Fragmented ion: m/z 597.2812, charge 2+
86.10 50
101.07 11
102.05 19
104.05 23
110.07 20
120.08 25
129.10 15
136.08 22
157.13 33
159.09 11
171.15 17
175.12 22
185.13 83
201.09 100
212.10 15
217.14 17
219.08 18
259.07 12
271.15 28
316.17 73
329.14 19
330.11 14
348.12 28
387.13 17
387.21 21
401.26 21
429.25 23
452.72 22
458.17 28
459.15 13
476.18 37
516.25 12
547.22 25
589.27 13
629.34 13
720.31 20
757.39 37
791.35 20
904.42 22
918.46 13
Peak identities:
185.13,b2 +IA
316.17,b3 +M
429.25,b4 +I
629.34,b6 +AE
757.39,b7 +Q
904.42,b8 +M(+15.99)
201.09,y2-H2O
547.22,y5-H2O
157.13,a2
401.26,a4
219.08,M(+15.99)A internal
329.14,AEQ internal
330.11,M(+15.99)AE-H2O internal
348.12,M(+15.99)AE internal
387.21,AMIA internal
476.18,AEQM(+15.99) internal
86.10,immonium L/I
101.07,immonium Q
102.05,immonium E
104.05,immonium M
Match: IAMIAEQM(+15.99)AEA
P(correct): 99%
Modifications: oxidation on M8; Monoisotopic mass: 1192.5468 Da; Backbone bonds with an ion: 6 of 10; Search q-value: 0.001; Organism: Toxoplasma gondii; Precursor neutral mass: 1192.548 Da

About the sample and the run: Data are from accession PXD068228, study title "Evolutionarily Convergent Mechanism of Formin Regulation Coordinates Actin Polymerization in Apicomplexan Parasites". Organism: Toxoplasma gondii ME49. The protein sample was treated with trypsin for digestion. The mass spectrometer used for acquisition was Orbitrap Eclipse.